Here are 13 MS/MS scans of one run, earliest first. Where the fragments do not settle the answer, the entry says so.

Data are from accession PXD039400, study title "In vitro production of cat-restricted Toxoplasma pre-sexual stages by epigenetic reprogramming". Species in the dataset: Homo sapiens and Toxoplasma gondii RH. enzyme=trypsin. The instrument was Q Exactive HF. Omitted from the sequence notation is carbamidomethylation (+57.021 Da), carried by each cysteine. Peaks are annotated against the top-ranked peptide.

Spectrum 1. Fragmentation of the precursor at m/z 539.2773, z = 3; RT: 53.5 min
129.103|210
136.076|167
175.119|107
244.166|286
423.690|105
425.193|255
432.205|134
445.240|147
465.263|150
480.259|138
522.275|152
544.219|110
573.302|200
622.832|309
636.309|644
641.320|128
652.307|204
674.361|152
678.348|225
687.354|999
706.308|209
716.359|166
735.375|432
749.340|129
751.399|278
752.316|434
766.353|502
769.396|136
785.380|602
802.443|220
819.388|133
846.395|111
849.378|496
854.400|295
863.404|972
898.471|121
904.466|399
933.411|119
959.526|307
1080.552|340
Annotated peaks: 129.103 = y1-H2O, 136.076 = imm. Y, 244.166 = y2, 480.259 = y8 2+, 544.219 = b5, 933.411 = b8, 959.526 = y8
Suggested sequence: YEGGHIFEKPVDPK (probable)

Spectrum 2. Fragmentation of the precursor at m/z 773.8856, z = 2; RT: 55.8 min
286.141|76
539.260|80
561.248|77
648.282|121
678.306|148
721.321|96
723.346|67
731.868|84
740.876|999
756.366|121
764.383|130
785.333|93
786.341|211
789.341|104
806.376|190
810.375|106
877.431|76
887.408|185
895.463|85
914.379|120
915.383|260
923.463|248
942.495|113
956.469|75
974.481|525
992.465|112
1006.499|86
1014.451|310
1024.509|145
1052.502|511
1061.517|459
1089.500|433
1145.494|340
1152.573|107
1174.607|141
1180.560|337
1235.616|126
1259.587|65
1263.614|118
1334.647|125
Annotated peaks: 877.431 = y8, 956.469 = y9-H2O, 974.481 = y9, 1061.517 = y10, 1152.573 = b12-H2O, 1174.607 = y11
Suggested sequence: EATALSPASDNLTEK (probable)

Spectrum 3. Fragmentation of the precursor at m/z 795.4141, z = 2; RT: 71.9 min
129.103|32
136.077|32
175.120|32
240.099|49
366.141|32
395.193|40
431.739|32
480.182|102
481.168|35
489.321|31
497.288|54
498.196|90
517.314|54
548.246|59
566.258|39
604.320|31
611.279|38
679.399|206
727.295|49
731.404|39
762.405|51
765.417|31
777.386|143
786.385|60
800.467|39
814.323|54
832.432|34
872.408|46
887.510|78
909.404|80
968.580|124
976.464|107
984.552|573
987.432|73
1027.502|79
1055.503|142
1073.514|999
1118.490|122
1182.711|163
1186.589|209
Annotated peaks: 129.103 = y1-H2O, 489.321 = a4, 517.314 = b4, 976.464 = y9, 1055.503 = y10-H2O, 1073.514 = y10, 1186.589 = y11
Suggested sequence: KFQLPGNAEEESIK (possible)

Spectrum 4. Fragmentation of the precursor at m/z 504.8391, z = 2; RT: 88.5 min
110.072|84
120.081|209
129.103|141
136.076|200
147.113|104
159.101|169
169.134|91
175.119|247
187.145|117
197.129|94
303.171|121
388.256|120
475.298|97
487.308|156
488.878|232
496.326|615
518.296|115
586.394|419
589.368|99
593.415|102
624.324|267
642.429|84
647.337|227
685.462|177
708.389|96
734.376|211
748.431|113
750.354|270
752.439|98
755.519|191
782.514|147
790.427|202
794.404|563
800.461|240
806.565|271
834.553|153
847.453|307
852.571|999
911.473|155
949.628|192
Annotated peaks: 175.119 = y1, 496.326 = p-NH3 2+, 593.415 = b5, 642.429 = y5, 755.519 = y6, 806.565 = a7, 834.553 = b7, 852.571 = y7
Suggested sequence: RPLILQLR (confident)
Further peaks fit a co-eluting peptide: IDPVVVLQK, charge 2, m/z 505.82; its peaks: 147.113 = y1, 388.256 = y3, 586.394 = y5, 685.462 = y6, 782.514 = y7

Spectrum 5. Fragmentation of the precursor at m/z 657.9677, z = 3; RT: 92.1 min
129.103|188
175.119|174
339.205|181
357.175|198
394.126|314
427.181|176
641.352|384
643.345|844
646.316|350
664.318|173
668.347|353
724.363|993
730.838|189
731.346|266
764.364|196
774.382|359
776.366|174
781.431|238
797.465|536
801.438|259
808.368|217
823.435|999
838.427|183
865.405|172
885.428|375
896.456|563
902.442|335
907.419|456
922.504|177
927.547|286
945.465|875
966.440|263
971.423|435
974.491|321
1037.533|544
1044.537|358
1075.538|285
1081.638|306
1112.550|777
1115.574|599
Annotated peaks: 129.103 = y1-H2O, 427.181 = b4-H2O, 664.318 = y11 2+, 764.364 = y13 2+, 907.419 = y8-CH4SO, 971.423 = y8
Suggested sequence: ESLDAELDKYM(ox)GDDNIK (possible)

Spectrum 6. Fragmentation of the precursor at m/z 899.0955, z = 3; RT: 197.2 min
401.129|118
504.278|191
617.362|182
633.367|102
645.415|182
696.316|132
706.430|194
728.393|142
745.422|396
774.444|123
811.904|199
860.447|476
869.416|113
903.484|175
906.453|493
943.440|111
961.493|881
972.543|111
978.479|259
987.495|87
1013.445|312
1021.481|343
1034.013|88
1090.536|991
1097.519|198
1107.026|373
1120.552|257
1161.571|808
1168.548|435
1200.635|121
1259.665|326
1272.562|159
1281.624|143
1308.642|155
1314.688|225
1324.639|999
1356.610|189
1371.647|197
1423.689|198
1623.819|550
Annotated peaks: 504.278 = y4, 617.362 = y5, 633.367 = int PHVSLV, 728.393 = y6-NH3, 745.422 = y6, 860.447 = y7, 961.493 = y8, 1090.536 = y9, 1161.571 = y10, 1272.562 = b12, 1324.639 = y11, 1371.647 = b13, 1423.689 = y12, 1623.819 = y14
Suggested sequence: GDNASYMPHVSLVYAETDQLSLER (probable)

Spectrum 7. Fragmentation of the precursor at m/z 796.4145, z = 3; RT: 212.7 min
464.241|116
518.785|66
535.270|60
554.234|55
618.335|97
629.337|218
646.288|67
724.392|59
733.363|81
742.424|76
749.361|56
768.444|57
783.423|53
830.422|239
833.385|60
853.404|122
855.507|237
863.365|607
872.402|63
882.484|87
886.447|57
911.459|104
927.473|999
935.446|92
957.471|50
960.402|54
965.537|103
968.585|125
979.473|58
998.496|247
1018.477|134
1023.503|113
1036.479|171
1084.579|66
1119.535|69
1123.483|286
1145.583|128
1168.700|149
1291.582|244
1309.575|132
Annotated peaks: 464.241 = y9 2+, 618.335 = y6, 733.363 = y7, 783.423 = b8, 830.422 = y8, 882.484 = b9, 886.447 = y18-NH3 2+, 927.473 = y9, 965.537 = b10-H2O, 998.496 = y10, 1145.583 = y11
Suggested sequence: TPVSLTPSVTATSFAPPDVAAMAR (probable)

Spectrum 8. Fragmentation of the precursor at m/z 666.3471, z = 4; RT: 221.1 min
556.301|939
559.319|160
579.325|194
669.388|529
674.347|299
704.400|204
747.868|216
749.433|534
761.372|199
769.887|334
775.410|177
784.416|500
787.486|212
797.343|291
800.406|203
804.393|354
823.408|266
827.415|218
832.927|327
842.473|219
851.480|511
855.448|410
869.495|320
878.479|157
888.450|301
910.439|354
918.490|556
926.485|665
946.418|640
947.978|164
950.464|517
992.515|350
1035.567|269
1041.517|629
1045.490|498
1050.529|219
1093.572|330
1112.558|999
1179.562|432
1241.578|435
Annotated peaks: 556.301 = y4, 669.388 = y5, 704.400 = b7-H2O, 761.372 = y14-NH3 2+, 769.887 = y14 2+, 784.416 = y6, 851.480 = b8-H2O, 855.448 = y7, 869.495 = b8, 888.450 = y17-H2O 2+, 926.485 = y8, 1035.567 = b10-H2O, 1041.517 = y9, 1093.572 = b22-H2O 2+, 1112.558 = y10, 1241.578 = y11
Suggested sequence: VLLTHASFPSAPSLEADAADLPFHR (probable)

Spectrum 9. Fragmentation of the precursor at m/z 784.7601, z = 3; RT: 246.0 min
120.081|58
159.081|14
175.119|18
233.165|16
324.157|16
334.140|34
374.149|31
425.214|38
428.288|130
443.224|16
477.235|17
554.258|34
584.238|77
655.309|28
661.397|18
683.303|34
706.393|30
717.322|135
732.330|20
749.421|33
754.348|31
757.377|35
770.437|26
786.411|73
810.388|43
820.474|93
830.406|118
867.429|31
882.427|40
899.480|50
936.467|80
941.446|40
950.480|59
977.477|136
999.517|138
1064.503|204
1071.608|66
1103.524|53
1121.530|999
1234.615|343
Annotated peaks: 120.081 = imm. F, 443.224 = y4-NH3, 706.393 = y6, 749.421 = b8, 820.474 = b9, 936.467 = y8
Suggested sequence: HLLVGSAAAPSLAEVTEFVQQGK (possible)
Further peaks fit a co-eluting peptide: DAFLGSFLYEYSR, charge 2, m/z 784.37; its peaks: 175.119 = y1, 334.140 = b3, 425.214 = y3, 554.258 = y4, 717.322 = y5, 830.406 = y6, 977.477 = y7, 1064.503 = y8, 1121.530 = y9, 1234.615 = y10

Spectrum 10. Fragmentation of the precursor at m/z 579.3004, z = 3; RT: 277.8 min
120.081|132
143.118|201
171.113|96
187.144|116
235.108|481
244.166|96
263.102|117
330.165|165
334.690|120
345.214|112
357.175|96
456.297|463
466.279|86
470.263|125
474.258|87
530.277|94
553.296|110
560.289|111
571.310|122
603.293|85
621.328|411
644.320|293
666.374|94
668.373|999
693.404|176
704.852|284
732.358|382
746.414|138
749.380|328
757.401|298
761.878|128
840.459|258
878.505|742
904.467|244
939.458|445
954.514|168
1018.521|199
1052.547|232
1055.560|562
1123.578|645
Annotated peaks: 120.081 = imm. F, 235.108 = a2, 263.102 = b2, 466.279 = y4-CH4SO, 530.277 = y4, 560.289 = y9 2+, 644.320 = y5, 693.404 = y6-CH4SO, 757.401 = y6, 904.467 = y7, 954.514 = y8-CH4SO, 1018.521 = y8, 1055.560 = y9-CH4SO
Suggested sequence: DFIGLATNFLNHM(ox)VK (confident)

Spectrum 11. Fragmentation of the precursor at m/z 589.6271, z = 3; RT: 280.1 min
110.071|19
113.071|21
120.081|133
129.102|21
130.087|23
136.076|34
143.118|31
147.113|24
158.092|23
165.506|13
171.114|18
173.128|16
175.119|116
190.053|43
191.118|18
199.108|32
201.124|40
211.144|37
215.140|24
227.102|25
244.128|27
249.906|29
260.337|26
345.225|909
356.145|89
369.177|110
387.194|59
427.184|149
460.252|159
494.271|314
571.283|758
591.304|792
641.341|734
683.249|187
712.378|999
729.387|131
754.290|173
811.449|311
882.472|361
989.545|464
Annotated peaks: 120.081 = imm. F, 143.118 = int AV-CO, 158.092 = y1-NH3, 171.114 = int AV, 175.119 = y1, 199.108 = int PE-CO, 227.102 = int PE, 356.145 = int PEE, 427.184 = int PEEA, 494.271 = y4, 641.341 = y5, 683.249 = b6-H2O, 712.378 = y6, 754.290 = b7-H2O, 811.449 = y7, 882.472 = y8
Suggested sequence: ETDPEEALAVAFFATR (probable)

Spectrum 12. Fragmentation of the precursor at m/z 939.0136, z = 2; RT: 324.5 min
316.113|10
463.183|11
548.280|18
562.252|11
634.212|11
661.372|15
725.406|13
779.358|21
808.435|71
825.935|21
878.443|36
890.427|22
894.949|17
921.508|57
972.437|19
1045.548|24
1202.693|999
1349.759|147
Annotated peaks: 316.113 = int EDA, 463.183 = int EDAF, 548.280 = y5, 661.372 = y6, 808.435 = y7, 921.508 = y8, 1202.693 = y11, 1349.759 = y12
Suggested sequence: IVEDAFPALLFLSSQAR (probable)

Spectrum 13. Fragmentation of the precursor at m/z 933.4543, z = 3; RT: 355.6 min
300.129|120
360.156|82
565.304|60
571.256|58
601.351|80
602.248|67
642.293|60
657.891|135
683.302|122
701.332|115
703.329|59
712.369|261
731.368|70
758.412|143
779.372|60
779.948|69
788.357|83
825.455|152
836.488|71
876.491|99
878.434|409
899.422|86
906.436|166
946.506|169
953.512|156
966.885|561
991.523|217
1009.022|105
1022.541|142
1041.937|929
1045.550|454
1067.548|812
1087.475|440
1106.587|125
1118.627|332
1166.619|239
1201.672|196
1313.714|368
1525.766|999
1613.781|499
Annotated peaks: 360.156 = int PDF, 565.304 = y5, 712.369 = y6, 825.455 = y7, 953.512 = y8, 1067.548 = y9, 1087.475 = b11, 1166.619 = y10, 1525.766 = y13
Suggested sequence: ASAQQNSGTNQVSPDFVNQIFSMLSK (probable)